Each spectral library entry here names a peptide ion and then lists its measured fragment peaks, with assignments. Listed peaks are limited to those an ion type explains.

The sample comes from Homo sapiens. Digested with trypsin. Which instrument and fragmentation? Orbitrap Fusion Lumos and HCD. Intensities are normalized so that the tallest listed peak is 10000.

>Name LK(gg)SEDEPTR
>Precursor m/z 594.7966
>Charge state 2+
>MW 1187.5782
Ion m/z   I         ion
373.215   1335      y3+
502.264   1505      y4+
538.263   2607      y8++
833.361   10000     y7+
END
P(correct): 99%